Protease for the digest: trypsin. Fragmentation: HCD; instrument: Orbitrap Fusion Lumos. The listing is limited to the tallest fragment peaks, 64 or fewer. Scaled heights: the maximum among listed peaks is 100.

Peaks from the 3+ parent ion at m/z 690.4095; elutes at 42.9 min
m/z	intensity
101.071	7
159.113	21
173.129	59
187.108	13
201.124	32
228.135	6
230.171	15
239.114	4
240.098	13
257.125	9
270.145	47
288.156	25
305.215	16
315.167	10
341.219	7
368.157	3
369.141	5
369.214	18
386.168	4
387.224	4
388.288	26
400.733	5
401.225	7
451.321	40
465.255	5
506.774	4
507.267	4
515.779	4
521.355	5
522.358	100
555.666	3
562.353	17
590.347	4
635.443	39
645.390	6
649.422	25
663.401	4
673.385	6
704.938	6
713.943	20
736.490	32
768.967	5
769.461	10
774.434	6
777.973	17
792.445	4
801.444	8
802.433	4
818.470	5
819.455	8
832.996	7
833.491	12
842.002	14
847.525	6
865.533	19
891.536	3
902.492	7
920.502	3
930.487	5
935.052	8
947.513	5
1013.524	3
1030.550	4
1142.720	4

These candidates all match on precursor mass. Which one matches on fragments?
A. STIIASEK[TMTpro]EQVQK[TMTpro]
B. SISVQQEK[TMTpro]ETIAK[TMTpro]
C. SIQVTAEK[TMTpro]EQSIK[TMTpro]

Candidate B, SISVQQEK[TMTpro]ETIAK[TMTpro].

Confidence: very strong
Assignments: 451.321 -> y(1); 522.358 -> y(2); 635.443 -> y(3); 736.490 -> y(4); 865.533 -> y(5); 649.422 -> y(6)^2; 713.943 -> y(7)^2; 777.973 -> y(8)^2; 842.002 -> y(9)^2; 891.536 -> y(10)^2; 935.052 -> y(11)^2; 201.124 -> b(2); 288.156 -> b(3); 387.224 -> b(4); 774.434 -> b(11)^2; 847.525 -> y(5)-18; 704.938 -> y(7)-18^2; 768.967 -> y(8)-18^2; 769.461 -> y(8)-17^2; 832.996 -> y(9)-18^2; 833.491 -> y(9)-17^2; 270.145 -> b(3)-18; 369.214 -> b(4)-18; 801.444 -> b(12)-17^2; 173.129 -> a(2); 159.113 -> internal SV-28; 187.108 -> internal SV; 228.135 -> internal VQ; 257.125 -> internal QQ; 315.167 -> internal SVQ; 368.157 -> internal QQE-18; 386.168 -> internal QQE; 562.353 -> internal EK[TMTpro]; 645.390 -> internal K[TMTpro]ET-18; 663.401 -> internal K[TMTpro]ET; 792.445 -> internal EK[TMTpro]ET; 818.470 -> internal QQEK[TMTpro]; 819.455 -> internal QEK[TMTpro]E; 101.071 -> imm Q; 305.215 -> whole tag